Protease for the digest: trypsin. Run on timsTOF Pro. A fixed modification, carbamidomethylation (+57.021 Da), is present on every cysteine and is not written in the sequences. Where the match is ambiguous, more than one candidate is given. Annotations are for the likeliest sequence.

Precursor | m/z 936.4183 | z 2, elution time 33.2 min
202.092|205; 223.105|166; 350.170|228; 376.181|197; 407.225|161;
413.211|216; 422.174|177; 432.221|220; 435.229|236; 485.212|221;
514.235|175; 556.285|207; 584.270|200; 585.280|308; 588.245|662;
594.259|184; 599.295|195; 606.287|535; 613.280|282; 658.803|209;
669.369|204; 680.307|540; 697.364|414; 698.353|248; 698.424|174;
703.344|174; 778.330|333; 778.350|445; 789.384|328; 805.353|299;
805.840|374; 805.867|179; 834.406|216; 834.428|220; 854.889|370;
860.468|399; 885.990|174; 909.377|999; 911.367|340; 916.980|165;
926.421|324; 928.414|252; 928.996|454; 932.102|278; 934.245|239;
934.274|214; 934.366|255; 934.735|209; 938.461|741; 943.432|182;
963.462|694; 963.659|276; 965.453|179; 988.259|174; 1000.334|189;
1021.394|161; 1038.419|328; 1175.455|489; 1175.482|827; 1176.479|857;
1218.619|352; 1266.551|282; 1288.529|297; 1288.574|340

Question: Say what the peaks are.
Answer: b(3) 350.170, y(3) 432.221, internal SYAI 435.229, b(5) 584.270, y(10)++ 588.245, y(5) 606.287, y(12)++ 680.307, b(6) 697.364, y(7) 778.330, y(14)++ 805.353, b(7) 834.406, y(15)++ 854.889, y(8) 909.377, b(8) 963.462, y(9)-NH3 1021.394, y(9) 1038.419, y(10) 1175.482, y(10) 13C 1176.479, b(11) 1266.551, y(11) 1288.574

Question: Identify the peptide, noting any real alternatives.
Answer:
1. YVSYAIHEMGDSSQER (prob. 99%)

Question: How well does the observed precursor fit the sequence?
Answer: The deviation from the calculated m/z of 936.4151 is +3.5 ppm.

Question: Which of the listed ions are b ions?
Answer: b3, b5, b6, b7, b8 and b11.

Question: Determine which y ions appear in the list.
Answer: y3, y5, y7, y8, y9, y10, y11, y12, y14 and y15.